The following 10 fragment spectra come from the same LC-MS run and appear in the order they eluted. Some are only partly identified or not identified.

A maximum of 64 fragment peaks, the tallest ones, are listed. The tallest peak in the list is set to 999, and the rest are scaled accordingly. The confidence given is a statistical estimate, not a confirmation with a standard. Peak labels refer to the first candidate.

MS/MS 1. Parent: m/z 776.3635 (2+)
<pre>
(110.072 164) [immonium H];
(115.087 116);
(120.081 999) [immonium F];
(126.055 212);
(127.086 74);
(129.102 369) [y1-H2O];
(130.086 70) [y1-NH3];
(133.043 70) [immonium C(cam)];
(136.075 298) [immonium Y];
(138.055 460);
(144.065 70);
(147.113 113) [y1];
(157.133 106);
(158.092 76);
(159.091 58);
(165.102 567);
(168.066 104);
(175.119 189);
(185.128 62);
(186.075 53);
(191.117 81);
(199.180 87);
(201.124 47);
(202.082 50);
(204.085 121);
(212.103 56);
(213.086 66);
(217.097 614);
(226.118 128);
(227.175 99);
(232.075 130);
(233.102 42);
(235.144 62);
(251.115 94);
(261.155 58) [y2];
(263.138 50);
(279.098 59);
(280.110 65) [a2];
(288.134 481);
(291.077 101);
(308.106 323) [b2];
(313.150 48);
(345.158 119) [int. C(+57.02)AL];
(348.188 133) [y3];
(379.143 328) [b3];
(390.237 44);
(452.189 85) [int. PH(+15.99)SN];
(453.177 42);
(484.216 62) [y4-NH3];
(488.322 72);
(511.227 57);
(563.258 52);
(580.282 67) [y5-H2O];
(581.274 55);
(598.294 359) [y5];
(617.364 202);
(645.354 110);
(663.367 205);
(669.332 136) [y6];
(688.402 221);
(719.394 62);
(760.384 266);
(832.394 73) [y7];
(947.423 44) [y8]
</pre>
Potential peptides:
#1 FC(+57.02)ALIDYAPH(+15.99)SNK (0.55)
#2 FC(+57.02)ALIDYAP(+15.99)HSNK (0.20)
#3 other (0.25)

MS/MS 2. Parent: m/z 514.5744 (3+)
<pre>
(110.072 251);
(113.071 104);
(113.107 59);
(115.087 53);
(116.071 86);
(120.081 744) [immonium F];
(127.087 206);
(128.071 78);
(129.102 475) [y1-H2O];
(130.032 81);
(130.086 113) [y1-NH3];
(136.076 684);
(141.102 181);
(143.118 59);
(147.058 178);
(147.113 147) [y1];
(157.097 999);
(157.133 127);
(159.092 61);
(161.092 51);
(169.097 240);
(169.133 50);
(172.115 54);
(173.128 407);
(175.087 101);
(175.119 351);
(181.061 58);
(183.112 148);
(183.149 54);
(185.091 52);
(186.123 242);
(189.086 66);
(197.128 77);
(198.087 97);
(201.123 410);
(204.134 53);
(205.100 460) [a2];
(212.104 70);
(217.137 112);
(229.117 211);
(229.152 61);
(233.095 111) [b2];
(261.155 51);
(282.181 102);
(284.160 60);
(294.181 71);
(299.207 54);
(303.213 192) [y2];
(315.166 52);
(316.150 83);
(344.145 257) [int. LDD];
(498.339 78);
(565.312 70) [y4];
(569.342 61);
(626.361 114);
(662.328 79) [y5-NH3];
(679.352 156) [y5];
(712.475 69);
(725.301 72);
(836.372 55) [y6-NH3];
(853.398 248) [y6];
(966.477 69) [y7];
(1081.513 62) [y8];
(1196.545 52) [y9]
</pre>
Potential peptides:
#1 TMLDDLC(+71.04)NFDRK (0.90)
Modified residues: propionamide on C7 | Error: -0.0 ppm

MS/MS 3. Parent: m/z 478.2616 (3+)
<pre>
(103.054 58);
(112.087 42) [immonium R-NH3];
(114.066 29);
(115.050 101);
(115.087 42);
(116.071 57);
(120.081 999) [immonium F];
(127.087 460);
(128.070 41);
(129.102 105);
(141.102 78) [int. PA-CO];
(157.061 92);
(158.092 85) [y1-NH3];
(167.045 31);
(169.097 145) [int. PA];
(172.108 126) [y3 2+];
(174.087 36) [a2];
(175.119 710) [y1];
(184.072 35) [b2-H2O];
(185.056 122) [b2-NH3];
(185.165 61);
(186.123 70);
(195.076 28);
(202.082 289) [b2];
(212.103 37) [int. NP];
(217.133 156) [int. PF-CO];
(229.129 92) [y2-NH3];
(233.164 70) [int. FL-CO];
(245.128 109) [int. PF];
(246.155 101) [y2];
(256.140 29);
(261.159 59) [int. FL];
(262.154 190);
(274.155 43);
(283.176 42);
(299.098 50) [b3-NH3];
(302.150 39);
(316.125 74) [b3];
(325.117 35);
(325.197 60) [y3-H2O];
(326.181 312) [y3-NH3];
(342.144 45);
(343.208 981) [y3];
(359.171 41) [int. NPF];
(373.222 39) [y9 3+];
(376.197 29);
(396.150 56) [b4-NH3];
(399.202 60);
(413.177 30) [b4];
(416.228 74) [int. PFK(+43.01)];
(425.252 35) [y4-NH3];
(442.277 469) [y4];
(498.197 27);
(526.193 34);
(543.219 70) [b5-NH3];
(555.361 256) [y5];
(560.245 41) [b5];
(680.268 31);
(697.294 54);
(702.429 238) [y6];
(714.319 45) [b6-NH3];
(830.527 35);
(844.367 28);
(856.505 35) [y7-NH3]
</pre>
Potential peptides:
#1 SNNPFK(+43.01)FLVPAR (0.90)
Modified residues: carbamylation on K6 | Error: +0.5 ppm

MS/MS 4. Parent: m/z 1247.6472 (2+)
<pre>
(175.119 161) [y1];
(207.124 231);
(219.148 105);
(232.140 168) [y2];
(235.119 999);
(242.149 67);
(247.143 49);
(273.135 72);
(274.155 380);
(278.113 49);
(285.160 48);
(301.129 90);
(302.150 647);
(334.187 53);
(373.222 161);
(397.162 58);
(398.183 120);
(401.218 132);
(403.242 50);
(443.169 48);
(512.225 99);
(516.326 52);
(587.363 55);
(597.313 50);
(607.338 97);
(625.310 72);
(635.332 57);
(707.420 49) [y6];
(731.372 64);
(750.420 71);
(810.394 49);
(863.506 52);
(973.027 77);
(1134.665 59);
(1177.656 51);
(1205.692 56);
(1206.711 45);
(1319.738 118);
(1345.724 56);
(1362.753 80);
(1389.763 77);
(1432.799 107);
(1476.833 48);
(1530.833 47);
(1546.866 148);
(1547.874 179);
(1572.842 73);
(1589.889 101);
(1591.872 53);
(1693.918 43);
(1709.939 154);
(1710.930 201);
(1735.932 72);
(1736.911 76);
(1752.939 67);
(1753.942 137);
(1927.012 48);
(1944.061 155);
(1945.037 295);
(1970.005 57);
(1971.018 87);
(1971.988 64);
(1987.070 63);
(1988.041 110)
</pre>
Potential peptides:
#1 NAMFVPHYNLNANSVLYALKGR isolated at M+2 (0.50)
#2 other (0.50)

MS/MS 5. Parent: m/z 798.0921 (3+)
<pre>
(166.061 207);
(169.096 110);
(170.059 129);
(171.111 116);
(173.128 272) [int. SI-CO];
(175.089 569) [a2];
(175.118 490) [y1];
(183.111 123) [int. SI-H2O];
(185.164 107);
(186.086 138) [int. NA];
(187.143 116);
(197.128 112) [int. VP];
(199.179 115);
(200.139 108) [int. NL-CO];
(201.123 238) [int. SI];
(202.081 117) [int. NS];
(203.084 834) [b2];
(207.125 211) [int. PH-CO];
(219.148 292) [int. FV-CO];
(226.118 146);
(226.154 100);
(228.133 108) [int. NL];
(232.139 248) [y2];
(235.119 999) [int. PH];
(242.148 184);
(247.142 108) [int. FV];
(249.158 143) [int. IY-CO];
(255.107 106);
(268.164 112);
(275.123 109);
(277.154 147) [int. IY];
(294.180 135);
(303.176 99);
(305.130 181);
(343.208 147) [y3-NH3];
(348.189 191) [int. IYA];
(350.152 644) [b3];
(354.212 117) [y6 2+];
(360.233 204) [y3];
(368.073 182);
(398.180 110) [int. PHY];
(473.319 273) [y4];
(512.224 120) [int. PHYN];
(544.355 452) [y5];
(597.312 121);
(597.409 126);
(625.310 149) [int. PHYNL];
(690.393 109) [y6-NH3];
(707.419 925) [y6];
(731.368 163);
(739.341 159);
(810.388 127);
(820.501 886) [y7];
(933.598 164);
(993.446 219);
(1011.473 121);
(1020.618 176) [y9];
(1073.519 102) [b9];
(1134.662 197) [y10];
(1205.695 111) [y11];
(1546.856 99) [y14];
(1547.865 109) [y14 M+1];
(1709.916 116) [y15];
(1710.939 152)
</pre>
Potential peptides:
#1 AMFVPHYNLNANSIIYALKGR (0.50)
#2 AMFVPHYNLNANSILYALKGR (0.50)

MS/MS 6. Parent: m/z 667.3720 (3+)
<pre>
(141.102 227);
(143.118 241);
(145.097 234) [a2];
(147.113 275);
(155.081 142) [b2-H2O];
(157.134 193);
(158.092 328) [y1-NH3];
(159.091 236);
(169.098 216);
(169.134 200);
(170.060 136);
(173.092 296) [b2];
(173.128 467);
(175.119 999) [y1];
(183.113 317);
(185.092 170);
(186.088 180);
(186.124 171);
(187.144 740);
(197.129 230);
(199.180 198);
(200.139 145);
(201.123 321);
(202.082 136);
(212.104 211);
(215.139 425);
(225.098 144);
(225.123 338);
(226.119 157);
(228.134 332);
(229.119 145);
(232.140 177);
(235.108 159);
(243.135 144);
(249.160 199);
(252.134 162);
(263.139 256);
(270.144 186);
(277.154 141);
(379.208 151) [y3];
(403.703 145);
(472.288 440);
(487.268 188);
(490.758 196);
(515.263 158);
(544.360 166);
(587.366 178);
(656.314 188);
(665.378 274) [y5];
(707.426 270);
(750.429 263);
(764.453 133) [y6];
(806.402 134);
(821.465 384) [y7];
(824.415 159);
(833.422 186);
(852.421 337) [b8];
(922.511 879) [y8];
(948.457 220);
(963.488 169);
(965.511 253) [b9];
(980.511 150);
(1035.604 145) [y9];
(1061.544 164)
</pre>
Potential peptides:
#1 TALSHVENLITGVTK(+57.02)GFR (0.70)
#2 other (0.30)

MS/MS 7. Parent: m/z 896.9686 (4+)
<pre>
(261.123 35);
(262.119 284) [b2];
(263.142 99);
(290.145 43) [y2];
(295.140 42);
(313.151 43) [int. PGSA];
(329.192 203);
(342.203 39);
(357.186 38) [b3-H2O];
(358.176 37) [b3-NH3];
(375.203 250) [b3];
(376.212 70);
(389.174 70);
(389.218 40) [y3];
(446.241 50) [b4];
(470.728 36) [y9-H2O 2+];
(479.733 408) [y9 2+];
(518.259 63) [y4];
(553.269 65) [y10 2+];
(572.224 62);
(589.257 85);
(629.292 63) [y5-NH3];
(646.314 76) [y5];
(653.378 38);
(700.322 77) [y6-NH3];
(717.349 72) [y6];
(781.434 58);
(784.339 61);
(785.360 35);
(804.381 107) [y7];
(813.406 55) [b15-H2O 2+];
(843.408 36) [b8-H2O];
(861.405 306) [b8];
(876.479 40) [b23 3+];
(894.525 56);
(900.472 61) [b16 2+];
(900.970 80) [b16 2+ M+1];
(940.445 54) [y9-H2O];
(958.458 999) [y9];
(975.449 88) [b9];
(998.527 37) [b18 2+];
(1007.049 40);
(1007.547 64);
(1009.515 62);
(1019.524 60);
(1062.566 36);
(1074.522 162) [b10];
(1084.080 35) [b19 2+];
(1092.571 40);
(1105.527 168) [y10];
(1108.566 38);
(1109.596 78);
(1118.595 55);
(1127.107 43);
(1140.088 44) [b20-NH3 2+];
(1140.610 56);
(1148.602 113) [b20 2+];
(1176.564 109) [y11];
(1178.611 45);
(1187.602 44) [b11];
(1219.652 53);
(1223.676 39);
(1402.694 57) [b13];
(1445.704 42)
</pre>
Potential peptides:
#1 NFLAGDKDNVISQIQRPVK(+43.01)ELAFPGSAQEVDR (0.85)
#2 other (0.15)
Modified residues: carbamylation on K19 | Error: +1.9 ppm

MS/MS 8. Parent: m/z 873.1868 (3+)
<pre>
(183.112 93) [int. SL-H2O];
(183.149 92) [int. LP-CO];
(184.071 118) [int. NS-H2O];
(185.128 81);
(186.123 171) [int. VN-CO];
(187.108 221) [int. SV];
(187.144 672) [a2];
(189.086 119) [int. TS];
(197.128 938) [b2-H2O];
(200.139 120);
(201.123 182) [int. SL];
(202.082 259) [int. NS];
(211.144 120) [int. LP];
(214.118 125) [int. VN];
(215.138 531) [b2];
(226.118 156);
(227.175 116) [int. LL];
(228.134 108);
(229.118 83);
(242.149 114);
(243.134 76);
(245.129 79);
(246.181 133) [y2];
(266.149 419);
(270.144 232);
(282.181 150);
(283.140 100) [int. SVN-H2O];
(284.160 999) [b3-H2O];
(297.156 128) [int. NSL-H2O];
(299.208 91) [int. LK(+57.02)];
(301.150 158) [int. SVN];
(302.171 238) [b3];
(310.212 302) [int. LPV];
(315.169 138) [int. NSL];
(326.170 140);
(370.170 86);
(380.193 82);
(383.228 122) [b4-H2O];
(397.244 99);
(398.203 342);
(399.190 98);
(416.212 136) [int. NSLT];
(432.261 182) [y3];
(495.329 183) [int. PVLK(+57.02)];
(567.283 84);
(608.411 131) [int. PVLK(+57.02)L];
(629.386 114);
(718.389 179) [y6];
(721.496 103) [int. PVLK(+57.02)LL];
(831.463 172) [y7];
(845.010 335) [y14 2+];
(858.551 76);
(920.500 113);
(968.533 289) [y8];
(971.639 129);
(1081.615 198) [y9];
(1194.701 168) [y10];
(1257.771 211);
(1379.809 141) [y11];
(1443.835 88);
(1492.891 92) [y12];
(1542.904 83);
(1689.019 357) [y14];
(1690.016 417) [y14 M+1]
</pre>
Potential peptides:
#1 ITSVNSLTLPVLK(+57.02)LLHLSAQWVK (0.90)
Modified residues: carbamidomethylation on K13 | Error: +0.7 ppm

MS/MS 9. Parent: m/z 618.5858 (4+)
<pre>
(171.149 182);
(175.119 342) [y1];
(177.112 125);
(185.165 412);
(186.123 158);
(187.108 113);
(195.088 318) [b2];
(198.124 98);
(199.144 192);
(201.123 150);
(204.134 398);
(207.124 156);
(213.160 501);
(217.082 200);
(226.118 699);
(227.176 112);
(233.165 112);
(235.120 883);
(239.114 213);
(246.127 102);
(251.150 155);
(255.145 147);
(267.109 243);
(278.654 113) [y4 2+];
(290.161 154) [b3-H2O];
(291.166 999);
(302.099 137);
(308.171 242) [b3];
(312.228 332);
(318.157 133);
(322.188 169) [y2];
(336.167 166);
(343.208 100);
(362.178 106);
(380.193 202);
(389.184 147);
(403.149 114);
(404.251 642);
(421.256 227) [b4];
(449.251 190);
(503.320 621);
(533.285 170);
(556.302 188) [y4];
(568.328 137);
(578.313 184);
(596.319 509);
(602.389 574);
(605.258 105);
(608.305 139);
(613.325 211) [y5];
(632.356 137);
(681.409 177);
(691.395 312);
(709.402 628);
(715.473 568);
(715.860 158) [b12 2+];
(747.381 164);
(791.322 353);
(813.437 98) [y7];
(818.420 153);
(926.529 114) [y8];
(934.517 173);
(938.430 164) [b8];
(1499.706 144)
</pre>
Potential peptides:
#1 HGIIC(+57.02)IEDLIHEILTVGPHFR isolated at M+2 (0.99)
Modified residues: carbamidomethylation on C5

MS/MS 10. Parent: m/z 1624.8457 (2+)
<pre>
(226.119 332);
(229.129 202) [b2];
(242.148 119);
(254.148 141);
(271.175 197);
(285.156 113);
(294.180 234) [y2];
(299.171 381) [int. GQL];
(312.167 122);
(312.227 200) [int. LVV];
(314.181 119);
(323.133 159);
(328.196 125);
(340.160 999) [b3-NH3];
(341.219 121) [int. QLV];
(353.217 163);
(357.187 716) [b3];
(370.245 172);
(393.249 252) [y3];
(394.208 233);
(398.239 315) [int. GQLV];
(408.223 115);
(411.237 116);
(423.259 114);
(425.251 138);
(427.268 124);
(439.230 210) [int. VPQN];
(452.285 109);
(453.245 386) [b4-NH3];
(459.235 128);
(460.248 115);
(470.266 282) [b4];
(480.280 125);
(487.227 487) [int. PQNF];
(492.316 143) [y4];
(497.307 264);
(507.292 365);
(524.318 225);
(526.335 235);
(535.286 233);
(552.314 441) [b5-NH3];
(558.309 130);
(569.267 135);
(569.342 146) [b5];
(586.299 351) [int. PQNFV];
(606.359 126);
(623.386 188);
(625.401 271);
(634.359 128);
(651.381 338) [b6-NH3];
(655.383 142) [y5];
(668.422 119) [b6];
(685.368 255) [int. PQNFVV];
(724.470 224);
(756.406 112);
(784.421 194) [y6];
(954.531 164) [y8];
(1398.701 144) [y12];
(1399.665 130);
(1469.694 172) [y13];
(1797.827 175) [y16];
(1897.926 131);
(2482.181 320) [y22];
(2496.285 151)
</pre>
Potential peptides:
#1 K(+43.01)GQLVVVPQNFVVAEQAGEEEGLEYVVFK (0.90)
Modified residues: carbamylation on K1 | Error: +0.1 ppm

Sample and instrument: Protease used: trypsin. Method used for fragmentation: HCD.